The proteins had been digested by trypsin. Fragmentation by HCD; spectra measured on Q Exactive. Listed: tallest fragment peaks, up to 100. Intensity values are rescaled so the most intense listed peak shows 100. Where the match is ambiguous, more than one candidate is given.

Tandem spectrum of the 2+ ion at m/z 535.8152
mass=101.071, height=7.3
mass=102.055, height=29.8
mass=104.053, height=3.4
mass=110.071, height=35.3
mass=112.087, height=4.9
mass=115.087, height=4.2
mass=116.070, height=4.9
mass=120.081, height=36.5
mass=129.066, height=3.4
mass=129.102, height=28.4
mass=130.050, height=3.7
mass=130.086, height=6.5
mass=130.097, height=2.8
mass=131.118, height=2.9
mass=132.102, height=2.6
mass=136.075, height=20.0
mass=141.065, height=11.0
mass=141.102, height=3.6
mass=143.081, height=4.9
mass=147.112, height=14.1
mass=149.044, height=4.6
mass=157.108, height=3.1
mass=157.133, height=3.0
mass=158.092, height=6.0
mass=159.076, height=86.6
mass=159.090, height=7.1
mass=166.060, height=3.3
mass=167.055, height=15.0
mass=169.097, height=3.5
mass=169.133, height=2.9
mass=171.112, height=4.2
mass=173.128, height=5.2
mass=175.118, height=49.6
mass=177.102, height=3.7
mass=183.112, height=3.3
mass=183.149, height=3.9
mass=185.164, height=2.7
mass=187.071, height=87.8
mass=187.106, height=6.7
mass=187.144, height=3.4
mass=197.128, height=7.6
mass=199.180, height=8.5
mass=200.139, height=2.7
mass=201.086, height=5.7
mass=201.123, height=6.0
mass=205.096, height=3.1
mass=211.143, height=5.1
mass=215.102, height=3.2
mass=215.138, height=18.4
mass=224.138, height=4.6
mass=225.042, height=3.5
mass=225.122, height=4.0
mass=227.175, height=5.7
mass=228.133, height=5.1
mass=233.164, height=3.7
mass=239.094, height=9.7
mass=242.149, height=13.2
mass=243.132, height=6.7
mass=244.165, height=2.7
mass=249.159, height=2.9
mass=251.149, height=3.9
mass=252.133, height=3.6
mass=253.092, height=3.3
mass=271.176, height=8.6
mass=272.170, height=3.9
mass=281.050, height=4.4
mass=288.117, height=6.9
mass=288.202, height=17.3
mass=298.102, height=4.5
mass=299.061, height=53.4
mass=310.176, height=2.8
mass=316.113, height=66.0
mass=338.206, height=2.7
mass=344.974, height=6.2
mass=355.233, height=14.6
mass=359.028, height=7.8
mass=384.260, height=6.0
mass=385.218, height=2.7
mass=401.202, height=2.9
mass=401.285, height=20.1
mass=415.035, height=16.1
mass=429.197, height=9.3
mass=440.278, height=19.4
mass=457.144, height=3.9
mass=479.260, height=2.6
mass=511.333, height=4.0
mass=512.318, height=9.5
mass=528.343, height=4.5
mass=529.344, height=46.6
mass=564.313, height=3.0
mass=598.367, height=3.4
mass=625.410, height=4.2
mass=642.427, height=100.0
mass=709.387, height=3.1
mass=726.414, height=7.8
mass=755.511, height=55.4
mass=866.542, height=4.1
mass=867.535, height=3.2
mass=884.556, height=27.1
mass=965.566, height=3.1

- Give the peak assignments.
  175.118: y1
288.202: y2
401.285: y3
529.344: y4
642.427: y5
755.511: y6
884.556: y7
187.071: b2
316.113: b3
429.197: b4
157.108: y1-H2O
158.092: y1-NH3
271.176: y2-NH3
384.260: y3-NH3
511.333: y4-H2O
512.318: y4-NH3
866.542: y7-H2O
867.535: y7-NH3
298.102: b3-H2O
159.076: a2
288.117: a3
401.202: a4
199.180: int IL-CO
201.086: int AE
215.138: int EI-CO
225.122: int EI-H2O
227.175: int IL
242.149: int LQ
243.132: int EI
355.233: int ILQ
101.071: immonium Q
102.055: immonium E
112.087: immonium R-NH3

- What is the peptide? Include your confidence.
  {"DAEILQLIR": "99%"}

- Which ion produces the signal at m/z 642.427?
  m/z 642.427: y5, the last 5 residues (LQLIR), charge 1+.

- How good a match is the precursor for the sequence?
  Error +2.5 ppm vs. calculated m/z 535.8139.

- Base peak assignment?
  The peak at m/z 642.427 is y5: the last 5 residues (LQLIR), charge 1+.

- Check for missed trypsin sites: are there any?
  There are none.